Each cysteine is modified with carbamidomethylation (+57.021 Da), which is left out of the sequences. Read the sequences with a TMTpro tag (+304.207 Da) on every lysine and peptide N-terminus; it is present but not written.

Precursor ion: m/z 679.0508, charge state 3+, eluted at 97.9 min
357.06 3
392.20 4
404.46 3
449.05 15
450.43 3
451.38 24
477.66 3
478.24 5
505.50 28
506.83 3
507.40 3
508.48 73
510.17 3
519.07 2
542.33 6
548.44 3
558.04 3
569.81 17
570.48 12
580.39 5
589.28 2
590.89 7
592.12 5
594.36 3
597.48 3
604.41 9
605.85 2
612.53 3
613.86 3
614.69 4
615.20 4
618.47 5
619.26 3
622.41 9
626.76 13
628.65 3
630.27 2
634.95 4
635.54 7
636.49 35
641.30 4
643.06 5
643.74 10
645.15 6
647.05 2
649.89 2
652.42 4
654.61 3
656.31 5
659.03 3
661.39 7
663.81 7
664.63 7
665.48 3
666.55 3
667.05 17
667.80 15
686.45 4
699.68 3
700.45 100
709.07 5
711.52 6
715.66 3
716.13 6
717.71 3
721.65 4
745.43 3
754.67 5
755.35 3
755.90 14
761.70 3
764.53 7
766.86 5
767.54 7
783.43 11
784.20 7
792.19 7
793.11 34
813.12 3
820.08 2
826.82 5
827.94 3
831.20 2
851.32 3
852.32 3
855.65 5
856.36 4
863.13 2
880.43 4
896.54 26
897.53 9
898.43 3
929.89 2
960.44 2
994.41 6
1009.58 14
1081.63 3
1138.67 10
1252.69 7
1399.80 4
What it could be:
  VTVYELENFQGK [0.99]
Modified residues: only the fixed ones
Theoretical neutral mass: 2034.1283 Da
Matched intensity: 58%
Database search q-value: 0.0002
Protein match: Beta-crystallin B3 (Crybb3, Q9JJU9)
Residues: 26-37
Neutral mass: 2034.131 Da
What each peak is:
  451.38 y1
  508.48 y2
  636.49 y3
  783.43 y4
  897.53 y5
  570.48 y7^2+
  634.95 y8^2+
  604.41 b3
  767.54 b4
  896.54 b5
  1009.58 b6
  1138.67 b7
  569.81 b7^2+
  1252.69 b8
  626.76 b8^2+
  1399.80 b9
  700.45 b9^2+
  793.11 b11^2+
  449.05 b5^2+ or y5^2+
  505.50 b6^2+ or b2
  755.90 b10-H2O^2+ or b10-NH3^2+
  898.43 y5 isotope

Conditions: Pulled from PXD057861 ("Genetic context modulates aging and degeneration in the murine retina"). organism=Mus musculus. Peptides were generated by digestion with trypsin. Instrument: Orbitrap Eclipse (fragmentation by CID). The fragment scans are low resolution (about ±0.5 m/z).